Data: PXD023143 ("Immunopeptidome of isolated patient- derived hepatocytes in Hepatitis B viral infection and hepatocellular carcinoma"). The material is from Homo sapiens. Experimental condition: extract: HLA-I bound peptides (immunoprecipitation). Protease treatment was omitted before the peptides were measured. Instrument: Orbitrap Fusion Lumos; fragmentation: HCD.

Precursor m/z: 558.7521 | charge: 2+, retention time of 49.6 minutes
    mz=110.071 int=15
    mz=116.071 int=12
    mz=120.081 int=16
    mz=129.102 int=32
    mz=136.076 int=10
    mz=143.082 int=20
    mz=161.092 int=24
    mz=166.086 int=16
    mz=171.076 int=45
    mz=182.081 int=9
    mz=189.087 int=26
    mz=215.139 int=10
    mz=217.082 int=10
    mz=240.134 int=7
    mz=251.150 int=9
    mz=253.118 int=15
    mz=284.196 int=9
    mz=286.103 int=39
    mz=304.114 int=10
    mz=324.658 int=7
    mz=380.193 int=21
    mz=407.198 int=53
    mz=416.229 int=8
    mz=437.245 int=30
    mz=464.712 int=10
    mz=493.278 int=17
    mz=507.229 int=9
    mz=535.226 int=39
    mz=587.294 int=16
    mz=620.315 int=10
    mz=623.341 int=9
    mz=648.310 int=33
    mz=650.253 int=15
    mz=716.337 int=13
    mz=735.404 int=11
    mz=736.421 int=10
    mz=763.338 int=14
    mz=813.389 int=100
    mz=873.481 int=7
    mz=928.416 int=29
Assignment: STDPENGHIF (99%)
Mods: none
Molecular formula: C48H69N13O18
Theoretical neutral mass: 1115.4884 Da
Error: +1.2 ppm
Matched intensity: 64%
Measured neutral mass: 1115.490 Da
Stretches of unproven order: S1-T2, N6-G7, H8-I9
Assignments: {"immonium H": 110.071, "immonium F": 120.081, "a2+": 161.092, "y1+": 166.086, "b2-H2O+": 171.076, "b2+": 189.087, "int. TD": 217.082, "int. HI": 251.150, "b3-H2O+": 286.103, "b3+": 304.114, "y7++": 407.198, "y3+": 416.229, "y8++": 464.712, "int. PENGH": 535.226, "y5+": 587.294, "int. PENGHI": 648.310, "y6+": 716.337, "y7+": 813.389, "y8+": 928.416}
Probably mixed in: EILHEIKSF, charge 2, m/z 558.31; its peaks: y2+ 253.118, b4+ 493.278, y5+ 623.341, b6+ 735.404, y7+ 873.481